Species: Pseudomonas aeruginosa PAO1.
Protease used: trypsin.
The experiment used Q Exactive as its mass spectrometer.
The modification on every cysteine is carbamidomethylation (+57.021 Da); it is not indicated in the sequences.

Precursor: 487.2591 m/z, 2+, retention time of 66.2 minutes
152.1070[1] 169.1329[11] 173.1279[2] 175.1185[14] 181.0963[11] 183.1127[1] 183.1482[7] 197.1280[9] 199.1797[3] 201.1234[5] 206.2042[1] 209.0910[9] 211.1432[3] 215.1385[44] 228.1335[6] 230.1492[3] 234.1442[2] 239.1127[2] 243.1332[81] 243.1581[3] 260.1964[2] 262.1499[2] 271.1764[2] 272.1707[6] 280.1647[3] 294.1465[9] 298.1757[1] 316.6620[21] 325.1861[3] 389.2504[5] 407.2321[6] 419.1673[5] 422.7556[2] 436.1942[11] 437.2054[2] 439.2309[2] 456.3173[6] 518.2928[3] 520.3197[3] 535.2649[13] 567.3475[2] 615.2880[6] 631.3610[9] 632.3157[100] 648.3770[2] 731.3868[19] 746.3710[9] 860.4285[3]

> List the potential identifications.
LEVPVTCR
Reliability: 99%

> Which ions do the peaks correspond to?
y_5 632.3157
b_2 243.1332
a_2 215.1385
y_5++ 316.6620
y_6 731.3868
y_1 175.1185
y_4 535.2649
y_3 436.1942
VP-CO internal 169.1329
VP internal 197.1280
y_5-NH3 615.2880
VT internal 201.1234
y_3-NH3 419.1673
y_7 860.4285
PVT-H2O internal 280.1647
VT-CO internal 173.1279
PVT internal 298.1757
VT-H2O internal 183.1127

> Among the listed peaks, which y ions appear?
y1, y3, y4, y5, y6 and y7.